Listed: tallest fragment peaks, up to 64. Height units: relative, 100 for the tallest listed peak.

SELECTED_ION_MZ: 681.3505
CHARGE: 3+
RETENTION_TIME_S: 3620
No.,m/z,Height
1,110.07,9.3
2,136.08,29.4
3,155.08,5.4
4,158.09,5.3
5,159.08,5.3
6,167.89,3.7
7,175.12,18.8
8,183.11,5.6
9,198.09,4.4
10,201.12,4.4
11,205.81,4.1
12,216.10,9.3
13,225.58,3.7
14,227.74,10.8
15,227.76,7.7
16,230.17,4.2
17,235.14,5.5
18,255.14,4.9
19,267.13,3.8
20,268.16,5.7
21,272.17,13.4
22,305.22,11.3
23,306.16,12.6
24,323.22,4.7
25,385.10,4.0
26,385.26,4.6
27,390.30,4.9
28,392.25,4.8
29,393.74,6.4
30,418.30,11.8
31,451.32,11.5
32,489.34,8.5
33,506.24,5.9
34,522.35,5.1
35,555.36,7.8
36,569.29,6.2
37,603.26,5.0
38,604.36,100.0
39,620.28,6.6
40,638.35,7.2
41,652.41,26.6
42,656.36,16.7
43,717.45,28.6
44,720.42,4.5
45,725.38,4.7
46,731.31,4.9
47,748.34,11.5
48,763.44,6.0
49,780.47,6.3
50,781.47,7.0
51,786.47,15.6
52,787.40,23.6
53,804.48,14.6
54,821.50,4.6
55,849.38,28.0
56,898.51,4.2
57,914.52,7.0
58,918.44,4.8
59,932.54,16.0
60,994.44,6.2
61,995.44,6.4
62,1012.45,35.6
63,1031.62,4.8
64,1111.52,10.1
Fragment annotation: y1 at 175.12, y2 at 272.17, y3 at 385.26, y5 at 555.36, y6 at 652.41, y7 at 780.47, b1 at 392.25, b3 at 656.36, b4 at 787.40, b5 at 918.44, y1-17 at 158.09, y2-17 at 255.14, y7-17 at 763.44, b3-18 at 638.35, internal PGL at 268.16, imm Y at 136.08, intact tag at 305.22
Rank 1: [TMTpro]-SYTMMGTADQPGLIPR
Chance of being right: 99%
Calculated mass: 2041.0297 Da
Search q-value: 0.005
From protein: Kinesin-like protein KIF13B (KIF13B, Q9NQT8)
Position in protein: 110-125
Observed mass: 2041.030 Da
Order taken from the database: Y2-T3, G6-D9, G12-L13

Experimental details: The sample was taken from Homo sapiens. Sample conditions: material: cells. The peptides result from digestion with trypsin. Dissociation method: HCD.